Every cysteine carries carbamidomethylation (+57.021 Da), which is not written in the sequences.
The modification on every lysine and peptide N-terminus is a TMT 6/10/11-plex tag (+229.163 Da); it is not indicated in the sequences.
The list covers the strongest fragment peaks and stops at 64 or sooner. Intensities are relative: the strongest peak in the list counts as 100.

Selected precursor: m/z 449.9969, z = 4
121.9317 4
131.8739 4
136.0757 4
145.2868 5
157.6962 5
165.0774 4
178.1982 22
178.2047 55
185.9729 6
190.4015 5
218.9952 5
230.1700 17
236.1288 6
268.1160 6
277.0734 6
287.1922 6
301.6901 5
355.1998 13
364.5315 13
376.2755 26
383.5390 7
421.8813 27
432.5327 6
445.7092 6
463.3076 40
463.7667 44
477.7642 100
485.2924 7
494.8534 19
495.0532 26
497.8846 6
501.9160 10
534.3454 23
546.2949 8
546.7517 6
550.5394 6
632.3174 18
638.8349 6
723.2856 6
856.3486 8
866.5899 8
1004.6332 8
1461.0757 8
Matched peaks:
* 376.28 = y1 +K
* 463.31 = y2 +S
* 534.35 = y3 +A
* 287.19 = b1 +G
* 485.29 = b3 +PT
* 477.76 = b7^2
* 546.29 = b8^2 +H
* 364.53 = b8^3
* 383.54 = b9^3 +G
* 632.32 = b10^2 +D
* 421.88 = b10^3
* 230.17 = whole tag
Proposed sequence: GPTSRPEHGDASK (prob. 99%)
Modified residues: only the fixed ones | Explained intensity: 47% | Protein match: HCLS1-binding protein 3 (Hs1bp3, Q3TC93) | Location: 295-307 | Neutral mass: 1795.958 Da

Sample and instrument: The sample analysed here came from Mus musculus. Sample conditions: run type: fraction series; material: liver; genotype: Hlcs floxed; time: 24 h fasted; tmt mix: eGFP-injected control and iCre-injected Hlcs liver knockout; fraction: 17. The sample was digested using trypsin. Fragmentation by HCD; spectra measured on Orbitrap Fusion Lumos.